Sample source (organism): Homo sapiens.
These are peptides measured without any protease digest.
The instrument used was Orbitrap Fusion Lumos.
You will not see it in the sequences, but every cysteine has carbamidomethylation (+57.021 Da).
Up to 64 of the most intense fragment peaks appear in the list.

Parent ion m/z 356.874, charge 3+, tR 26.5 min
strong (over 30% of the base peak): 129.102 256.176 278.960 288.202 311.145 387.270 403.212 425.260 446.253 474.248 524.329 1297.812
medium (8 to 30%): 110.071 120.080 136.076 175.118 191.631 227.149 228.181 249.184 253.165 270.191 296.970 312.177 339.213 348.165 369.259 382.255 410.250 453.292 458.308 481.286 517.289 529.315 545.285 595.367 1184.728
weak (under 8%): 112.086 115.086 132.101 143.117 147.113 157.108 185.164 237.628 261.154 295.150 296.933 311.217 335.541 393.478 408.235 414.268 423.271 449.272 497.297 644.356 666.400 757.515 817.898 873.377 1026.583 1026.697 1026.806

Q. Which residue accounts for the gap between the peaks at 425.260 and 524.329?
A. A gap of 99.069 fits valine (V), residue mass 99.068.

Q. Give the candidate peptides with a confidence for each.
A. RVM[+15.9949]AAVLRH [secure]

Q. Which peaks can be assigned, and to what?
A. imm(H) at 110.071, imm(R-NH3) at 112.086, b2-NH3++ at 120.080, a2+ at 228.181, b4++ at 237.628, b2+ at 256.176, LR internal at 270.191, y2-NH3+ at 295.150, y2+ at 312.177, prec-CH4SO+++ at 335.541, b3-CH4SO+ at 339.213, VLR internal at 369.259, b3+ at 403.212, y3-NH3+ at 408.235, b4-CH4SO+ at 410.250, y3+ at 425.260, a4+ at 446.253, b4+ at 474.248, b5-CH4SO+ at 481.286, a5+ at 517.289, y4+ at 524.329, b5+ at 545.285, y5+ at 595.367, b6+ at 644.356, y6+ at 666.400

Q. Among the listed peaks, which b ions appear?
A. b2, b3, b4, b5 and b6.